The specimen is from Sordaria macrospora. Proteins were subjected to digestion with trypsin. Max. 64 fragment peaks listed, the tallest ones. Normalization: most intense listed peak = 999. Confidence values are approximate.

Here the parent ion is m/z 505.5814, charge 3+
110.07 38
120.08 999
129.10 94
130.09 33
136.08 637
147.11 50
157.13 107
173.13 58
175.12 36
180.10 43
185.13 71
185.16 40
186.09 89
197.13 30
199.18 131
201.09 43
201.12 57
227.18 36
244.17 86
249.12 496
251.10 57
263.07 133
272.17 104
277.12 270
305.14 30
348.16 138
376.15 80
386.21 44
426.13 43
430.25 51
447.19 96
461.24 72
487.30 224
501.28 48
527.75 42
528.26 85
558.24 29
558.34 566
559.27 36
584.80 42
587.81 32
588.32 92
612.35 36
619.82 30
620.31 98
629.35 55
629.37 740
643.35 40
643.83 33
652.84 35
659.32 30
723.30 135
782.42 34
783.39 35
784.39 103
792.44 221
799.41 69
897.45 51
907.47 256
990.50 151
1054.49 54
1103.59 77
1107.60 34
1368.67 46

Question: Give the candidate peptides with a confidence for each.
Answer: FEALM(ox)DYAASRPK (99%)

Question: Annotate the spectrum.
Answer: 147.11 -> y1; 244.17 -> y2; 487.30 -> y4; 558.34 -> y5; 629.37 -> y6; 792.44 -> y7; 907.47 -> y8; 1054.49 -> y9; 527.75 -> y9++; 619.82 -> y11++; 277.12 -> b2; 348.16 -> b3; 461.24 -> b4; 723.30 -> b6; 129.10 -> y1-H2O; 130.09 -> y1-NH3; 612.35 -> y6-NH3; 990.50 -> y9-CH4SO; 1103.59 -> y10-CH4SO; 587.81 -> y11-CH4SO++; 249.12 -> a2; 157.13 -> internal AL-CO; 185.13 -> internal AL; 201.09 -> internal EA; 263.07 -> internal M(ox)D; 376.15 -> internal LM(ox)D; 386.21 -> internal AASR; 426.13 -> internal M(ox)DY; 447.19 -> internal ALM(ox)D; 120.08 -> imm. F; 136.08 -> imm. Y

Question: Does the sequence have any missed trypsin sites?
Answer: No missed sites.

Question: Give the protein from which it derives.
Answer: Citrate synthase (SMACR_05990, A0A8S8ZT26), residues 361 to 373.

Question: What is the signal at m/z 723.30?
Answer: The identity of the m/z 723.30 peak is b6: the first 6 residues (FEALMD), charge 1+.

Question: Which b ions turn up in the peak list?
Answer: b2, b3, b4 and b6.